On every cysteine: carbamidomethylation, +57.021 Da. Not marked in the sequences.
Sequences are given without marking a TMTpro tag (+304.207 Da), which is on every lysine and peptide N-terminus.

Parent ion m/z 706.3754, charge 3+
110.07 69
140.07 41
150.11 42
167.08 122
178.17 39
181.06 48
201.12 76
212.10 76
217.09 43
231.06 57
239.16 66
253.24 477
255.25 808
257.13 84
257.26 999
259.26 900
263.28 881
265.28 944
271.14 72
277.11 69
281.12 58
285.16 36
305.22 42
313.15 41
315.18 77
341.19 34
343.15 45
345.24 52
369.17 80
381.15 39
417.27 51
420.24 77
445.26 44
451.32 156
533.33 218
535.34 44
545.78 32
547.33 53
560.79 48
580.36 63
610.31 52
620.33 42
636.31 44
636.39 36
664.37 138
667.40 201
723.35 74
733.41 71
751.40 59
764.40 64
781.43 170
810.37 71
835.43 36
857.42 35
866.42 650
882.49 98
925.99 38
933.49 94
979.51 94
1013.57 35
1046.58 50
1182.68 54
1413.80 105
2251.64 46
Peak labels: b5 at 866.42, b2 at 533.33, y3 at 667.40, y4 at 781.43, y1 at 451.32, b3 at 664.37, y5 at 882.49, b6 at 979.51, b1 at 420.24, y4-NH3 at 764.40, y2 at 580.36, b4 at 751.40, y7-H2O++ at 560.79
Plausible peptides:
1) DIMSDLQQTNSEK [0.99]
Chemical formula: C76[13C]14H151N19[15N]4O32S
Monoisotopic mass: 2116.0967 Da

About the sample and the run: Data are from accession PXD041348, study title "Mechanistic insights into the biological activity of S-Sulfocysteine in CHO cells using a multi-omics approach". The analysed material came from Cricetulus griseus. Protease: trypsin. Mass spectrometer: timsTOF Pro.